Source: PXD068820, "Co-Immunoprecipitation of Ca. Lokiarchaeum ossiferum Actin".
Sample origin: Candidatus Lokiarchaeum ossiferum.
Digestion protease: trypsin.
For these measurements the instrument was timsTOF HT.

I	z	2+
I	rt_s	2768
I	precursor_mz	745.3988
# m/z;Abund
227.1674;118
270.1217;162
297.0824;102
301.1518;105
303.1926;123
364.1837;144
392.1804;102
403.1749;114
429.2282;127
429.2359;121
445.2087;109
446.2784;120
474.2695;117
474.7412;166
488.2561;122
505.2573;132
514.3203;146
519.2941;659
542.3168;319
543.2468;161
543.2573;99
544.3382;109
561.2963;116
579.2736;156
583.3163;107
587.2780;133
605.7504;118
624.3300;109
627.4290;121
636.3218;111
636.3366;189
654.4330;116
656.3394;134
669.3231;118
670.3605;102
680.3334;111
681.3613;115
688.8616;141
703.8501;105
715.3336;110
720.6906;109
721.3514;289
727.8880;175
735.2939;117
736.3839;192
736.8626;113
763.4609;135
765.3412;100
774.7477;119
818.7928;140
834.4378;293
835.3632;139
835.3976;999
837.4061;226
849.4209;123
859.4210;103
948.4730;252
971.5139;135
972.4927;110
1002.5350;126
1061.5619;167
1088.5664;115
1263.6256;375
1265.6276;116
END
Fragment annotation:
429.2359  b4
474.7412  y8++
519.2941  y4
542.3168  b5
680.3334  y12-NH3++
688.8616  y12++
721.3514  y6
736.3839  parent-H2O++
835.3976  y7
948.4730  y8
971.5139  b9
1061.5619  y9
1263.6256  y11
Sequence: IISDLINSDPQFK 99%
Bonds covered: 7 of 12
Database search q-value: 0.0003
From protein: Protein-glutamate methylesterase/protein-glutamine glutaminase (cheB, A0ABY6HMF3)
Order not shown by the fragments: S3-D4, S8-D9, P10-K13